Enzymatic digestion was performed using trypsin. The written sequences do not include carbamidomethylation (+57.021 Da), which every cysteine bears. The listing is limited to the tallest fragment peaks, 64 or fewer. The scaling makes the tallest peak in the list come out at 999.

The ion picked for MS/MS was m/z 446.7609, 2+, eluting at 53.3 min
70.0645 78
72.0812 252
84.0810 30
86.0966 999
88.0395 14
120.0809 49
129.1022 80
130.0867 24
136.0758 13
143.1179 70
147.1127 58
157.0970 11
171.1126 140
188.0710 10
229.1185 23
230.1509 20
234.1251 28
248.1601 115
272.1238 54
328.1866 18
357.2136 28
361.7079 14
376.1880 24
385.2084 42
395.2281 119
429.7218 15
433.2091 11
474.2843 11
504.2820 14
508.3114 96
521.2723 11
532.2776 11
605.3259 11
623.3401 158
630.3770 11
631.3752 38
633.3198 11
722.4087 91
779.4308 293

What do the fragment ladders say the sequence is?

Precursor neutral mass is 891.507 Da (m/z 446.7609, charge state 2+).

y ions in order from the C-terminus, measured from water plus a proton (19.018):
y1 147.1127: +128.0949 = K
y2 248.1601: +101.0474 = T
y3 395.2281: +147.0680 = F
y4 508.3114: +113.0833 = L/I
y5 623.3401: +115.0287 = D
y6 722.4087: +99.0686 = V
y7 779.4308: +57.0221 = G
From the last y ion to the whole peptide (MH+): 113.08 = L/I

b ladder as read from the N-terminus, with a proton (1.007) as the base:
b2 171.1126: +170.1053 = a gap, perhaps A + V, or G + L/I
b4 385.2084: +214.0958 = a gap, perhaps D + V

The match is the peptide LGVDLFTK. Its calculated mass is 891.507 Da. The steps do not tell L from I, so the letters chosen there are not shown by the ladders.

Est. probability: 0.99
Fragment matches: [(147.1127, "y1"), (248.1601, "y2"), (395.2281, "y3"), (508.3114, "y4"), (623.3401, "y5"), (722.4087, "y6"), (361.7079, "y6^2"), (779.4308, "y7"), (171.1126, "b2"), (385.2084, "b4"), (129.1022, "y1-H2O"), (130.0867, "y1-NH3"), (230.1509, "y2-H2O"), (605.3259, "y5-H2O"), (143.1179, "a2"), (357.2136, "a4"), (157.0970, "internal-GV"), (229.1185, "internal-DL"), (272.1238, "internal-GVD"), (328.1866, "internal-VDL"), (376.1880, "internal-DLF"), (72.0812, "imm(V)"), (84.0810, "imm(K-NH3)"), (86.0966, "imm(L/I)"), (88.0395, "imm(D)"), (120.0809, "imm(F)")]